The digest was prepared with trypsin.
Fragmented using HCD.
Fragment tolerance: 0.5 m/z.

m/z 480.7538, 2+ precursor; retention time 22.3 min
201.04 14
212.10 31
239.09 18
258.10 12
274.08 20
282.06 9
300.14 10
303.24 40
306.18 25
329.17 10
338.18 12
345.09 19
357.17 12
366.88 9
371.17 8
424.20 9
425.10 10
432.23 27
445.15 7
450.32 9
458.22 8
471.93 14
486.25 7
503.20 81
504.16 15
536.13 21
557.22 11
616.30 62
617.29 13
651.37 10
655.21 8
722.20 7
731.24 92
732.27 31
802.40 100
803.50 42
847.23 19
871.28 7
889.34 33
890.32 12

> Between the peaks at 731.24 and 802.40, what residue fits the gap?
Gap of 71.16 observed, consistent with residue mass 71.04 for alanine (A).

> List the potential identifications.
* ASADIAEGVK (near certain, 99%)

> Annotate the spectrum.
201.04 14 n/a
212.10 31 b3-H2O+
239.09 18 n/a
258.10 12 n/a
274.08 20 n/a
282.06 9 n/a
300.14 10 n/a
303.24 40 y3+
306.18 25 n/a
329.17 10 n/a
338.18 12 n/a
345.09 19 b4+
357.17 12 n/a
366.88 9 n/a
371.17 8 n/a
424.20 9 n/a
425.10 10 n/a
432.23 27 y4+
445.15 7 y9++
450.32 9 n/a
458.22 8 b5+
471.93 14 precursor-H2O++
486.25 7 y5-NH3+
503.20 81 y5+
504.16 15 y5+ M+1
536.13 21 n/a
557.22 11 n/a
616.30 62 y6+
617.29 13 y6+ M+1
651.37 10 n/a
655.21 8 n/a
722.20 7 n/a
731.24 92 y7+
732.27 31 y7+ M+1
802.40 100 y8+
803.50 42 y8+ M+1
847.23 19 n/a
871.28 7 y9-H2O+
889.34 33 y9+
890.32 12 y9+ M+1

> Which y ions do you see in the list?
y3, y4, y5, y6, y7, y8 and y9.

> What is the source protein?
Phage-like element PBSX protein XkdK (xkdK, P54331), residues 97 to 106.